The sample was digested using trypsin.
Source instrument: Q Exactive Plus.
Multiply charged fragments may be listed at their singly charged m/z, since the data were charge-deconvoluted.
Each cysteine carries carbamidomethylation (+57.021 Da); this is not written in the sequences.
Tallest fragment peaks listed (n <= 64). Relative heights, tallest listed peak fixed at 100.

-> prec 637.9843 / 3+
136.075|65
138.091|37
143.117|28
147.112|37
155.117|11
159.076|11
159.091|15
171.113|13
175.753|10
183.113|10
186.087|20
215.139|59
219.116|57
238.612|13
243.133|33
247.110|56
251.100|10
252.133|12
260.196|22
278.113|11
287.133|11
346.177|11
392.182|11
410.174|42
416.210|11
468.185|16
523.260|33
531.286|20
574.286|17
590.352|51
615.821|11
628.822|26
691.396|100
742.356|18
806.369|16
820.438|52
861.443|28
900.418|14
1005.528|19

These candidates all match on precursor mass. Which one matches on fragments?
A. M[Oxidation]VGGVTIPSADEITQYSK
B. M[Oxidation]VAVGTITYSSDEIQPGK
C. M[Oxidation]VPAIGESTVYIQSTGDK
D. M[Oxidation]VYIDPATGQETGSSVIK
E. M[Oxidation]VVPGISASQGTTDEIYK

Answer: D

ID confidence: high, 99%
Annotated peaks: 136.075 imm Y; 147.112 y1; 159.076 internal TG; 183.113 b2-CH4SO; 186.087 internal GQ; 215.139 y4-NH3++; 219.116 a2; 247.110 b2; 260.196 y2; 287.133 internal TGQ; 346.177 b3-CH4SO; 392.182 internal YID; 410.174 b3; 523.260 b4; 574.286 b5-CH4SO; 590.352 y6; 628.822 y13-H2O++; 691.396 y7; 806.369 b7; 820.438 y8; 1005.528 y10